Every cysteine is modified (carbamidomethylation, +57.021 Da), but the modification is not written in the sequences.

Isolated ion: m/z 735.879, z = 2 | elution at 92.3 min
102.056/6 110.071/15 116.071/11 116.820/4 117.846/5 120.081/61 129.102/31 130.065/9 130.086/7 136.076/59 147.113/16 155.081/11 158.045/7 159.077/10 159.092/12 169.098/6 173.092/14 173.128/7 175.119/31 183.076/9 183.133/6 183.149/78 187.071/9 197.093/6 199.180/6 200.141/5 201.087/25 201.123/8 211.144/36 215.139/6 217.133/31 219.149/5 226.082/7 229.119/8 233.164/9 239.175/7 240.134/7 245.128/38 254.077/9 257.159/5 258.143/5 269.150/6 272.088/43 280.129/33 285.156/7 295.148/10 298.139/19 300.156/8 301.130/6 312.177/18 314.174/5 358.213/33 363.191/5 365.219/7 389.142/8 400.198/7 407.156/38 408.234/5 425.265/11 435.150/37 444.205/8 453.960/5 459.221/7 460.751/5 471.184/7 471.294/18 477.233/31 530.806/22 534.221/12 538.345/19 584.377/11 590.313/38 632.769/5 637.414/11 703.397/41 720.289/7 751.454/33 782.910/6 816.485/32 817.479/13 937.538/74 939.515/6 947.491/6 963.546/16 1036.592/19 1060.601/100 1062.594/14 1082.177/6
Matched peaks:
102.056	E immonium
110.071	H immonium
136.076	Y immonium
158.045	b1
159.092	W immonium
175.119	y1
254.077	b2-H2O
272.088	b2
295.148	y2-NH3
312.177	y2
400.198	internal-VWN
407.156	a3
408.234	y3-NH3
425.265	y3
435.150	b3
460.751	y7-NH3++
534.221	b4
538.345	y4
637.414	y5
720.289	b5
751.454	y6
937.538	y7
1036.592	y8
Proposed peptides:
1) (fo)-ENYVWNVLLHR	90%
PTMs: formylation on the N-terminus
Intensity explained: 32%
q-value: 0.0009
Source protein: Golgi-specific brefeldin A-resistance guanine nucleotide exchange factor 1 (GBF1, Q92538)
Neutral mass: 1469.743 Da
Order not shown by the fragments: none

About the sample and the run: Sample from Homo sapiens. The sample: strain: VCaP; material: prostate cancer cell line. Proteins were digested with trypsin. MS/MS on Q Exactive Plus, fragmentation by HCD.